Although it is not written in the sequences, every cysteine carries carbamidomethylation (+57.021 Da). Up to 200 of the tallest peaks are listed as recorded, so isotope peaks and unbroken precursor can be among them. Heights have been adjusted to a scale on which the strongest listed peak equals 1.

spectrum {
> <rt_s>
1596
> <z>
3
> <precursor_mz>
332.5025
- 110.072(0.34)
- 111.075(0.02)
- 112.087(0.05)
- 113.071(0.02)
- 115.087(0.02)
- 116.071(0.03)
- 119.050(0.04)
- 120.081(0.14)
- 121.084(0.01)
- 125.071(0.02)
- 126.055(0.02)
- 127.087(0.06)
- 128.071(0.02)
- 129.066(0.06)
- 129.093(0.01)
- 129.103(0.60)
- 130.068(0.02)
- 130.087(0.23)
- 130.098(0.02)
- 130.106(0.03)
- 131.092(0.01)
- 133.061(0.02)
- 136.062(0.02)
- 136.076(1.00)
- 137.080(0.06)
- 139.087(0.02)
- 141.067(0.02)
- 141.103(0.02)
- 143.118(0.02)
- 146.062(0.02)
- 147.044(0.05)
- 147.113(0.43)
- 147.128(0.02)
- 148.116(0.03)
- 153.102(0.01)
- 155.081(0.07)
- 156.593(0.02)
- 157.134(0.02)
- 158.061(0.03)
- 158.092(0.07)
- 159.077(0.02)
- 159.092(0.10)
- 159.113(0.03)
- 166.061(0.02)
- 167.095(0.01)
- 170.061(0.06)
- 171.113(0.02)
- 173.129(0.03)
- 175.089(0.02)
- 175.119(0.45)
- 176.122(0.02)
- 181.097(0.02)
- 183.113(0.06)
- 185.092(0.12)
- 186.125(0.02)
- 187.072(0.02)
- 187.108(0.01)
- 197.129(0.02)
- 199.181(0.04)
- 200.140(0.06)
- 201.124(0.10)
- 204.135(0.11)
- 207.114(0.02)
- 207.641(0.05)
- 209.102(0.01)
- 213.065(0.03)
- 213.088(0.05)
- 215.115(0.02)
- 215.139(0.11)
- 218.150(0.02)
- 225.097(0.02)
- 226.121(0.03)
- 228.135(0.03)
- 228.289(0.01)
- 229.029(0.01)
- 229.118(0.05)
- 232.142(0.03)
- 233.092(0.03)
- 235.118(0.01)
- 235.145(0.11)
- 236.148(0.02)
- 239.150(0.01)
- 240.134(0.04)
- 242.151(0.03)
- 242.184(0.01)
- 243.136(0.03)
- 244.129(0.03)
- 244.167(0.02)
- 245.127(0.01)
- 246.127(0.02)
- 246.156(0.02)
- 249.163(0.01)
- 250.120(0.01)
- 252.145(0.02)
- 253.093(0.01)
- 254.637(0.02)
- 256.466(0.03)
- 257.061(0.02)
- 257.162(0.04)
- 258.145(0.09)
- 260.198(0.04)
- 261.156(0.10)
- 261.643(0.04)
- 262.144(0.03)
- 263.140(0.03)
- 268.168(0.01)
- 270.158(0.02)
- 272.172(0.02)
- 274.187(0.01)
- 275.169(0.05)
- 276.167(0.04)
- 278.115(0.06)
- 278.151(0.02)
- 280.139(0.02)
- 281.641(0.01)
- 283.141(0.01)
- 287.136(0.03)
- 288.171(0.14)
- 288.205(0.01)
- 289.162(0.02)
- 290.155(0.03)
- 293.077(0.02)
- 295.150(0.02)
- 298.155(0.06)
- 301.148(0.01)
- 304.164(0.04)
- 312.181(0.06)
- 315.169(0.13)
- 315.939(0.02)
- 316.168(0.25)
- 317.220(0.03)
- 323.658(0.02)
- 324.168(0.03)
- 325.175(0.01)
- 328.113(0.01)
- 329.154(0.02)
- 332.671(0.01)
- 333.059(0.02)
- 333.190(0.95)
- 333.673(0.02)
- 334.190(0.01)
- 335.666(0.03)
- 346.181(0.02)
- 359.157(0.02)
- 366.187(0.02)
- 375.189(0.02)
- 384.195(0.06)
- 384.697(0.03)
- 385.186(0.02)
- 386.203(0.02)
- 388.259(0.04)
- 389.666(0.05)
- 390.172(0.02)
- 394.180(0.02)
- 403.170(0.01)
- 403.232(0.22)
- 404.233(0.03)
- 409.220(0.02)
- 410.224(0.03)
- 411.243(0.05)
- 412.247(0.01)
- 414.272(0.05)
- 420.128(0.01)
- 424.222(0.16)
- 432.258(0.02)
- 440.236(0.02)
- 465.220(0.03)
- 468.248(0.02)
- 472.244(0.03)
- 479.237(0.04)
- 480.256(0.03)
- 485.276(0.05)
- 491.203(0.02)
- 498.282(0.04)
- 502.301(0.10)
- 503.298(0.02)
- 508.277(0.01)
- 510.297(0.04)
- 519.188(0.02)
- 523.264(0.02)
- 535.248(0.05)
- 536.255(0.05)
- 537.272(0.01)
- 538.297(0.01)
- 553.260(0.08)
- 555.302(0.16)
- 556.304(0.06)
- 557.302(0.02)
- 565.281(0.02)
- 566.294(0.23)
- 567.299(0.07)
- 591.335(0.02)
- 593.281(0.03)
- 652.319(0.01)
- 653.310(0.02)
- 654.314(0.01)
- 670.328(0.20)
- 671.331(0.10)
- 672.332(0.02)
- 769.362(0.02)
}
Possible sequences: {"IDPDGSVHR": "high"}
Modifications: none; Elemental formula: C41H66N14O15; Precursor error: +2.5 ppm; Share of listed intensity explained: 18%; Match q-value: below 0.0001; Organism: Bombyx mori; Observed mass: 994.486 Da
Ion assignments: 110.07 (imm H); 111.08 (imm H M+1); 112.09 (imm R-NH3); 156.59 (y2++); 158.09 (y1-NH3+); 175.12 (y1+); 176.12 (y1+ M+1); 201.12 (a2+); 229.12 (b2+); 256.47 (y7+++); 278.15 (y5++); 295.15 (y2-NH3+); 312.18 (y2+); 335.67 (y6++); 375.19 (y7-H2O++); 384.20 (y7++); 384.70 (y7++ M+1); 411.24 (y3+); 412.25 (y3+ M+1); 498.28 (y4+); 555.30 (y5+); 556.30 (y5+ M+1); 652.32 (y6-H2O+); 653.31 (y6-NH3+); 654.31 (y6-NH3+ M+1); 670.33 (y6+); 671.33 (y6+ M+1); 672.33 (y6+ M+2)

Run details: Taxon: Bombyx mori. Sample conditions: material: whole animal; time: pupa, day 3 post-pupation; stage: pupa. The enzyme used for digestion was trypsin. Instrument: Orbitrap Exploris 480, HCD.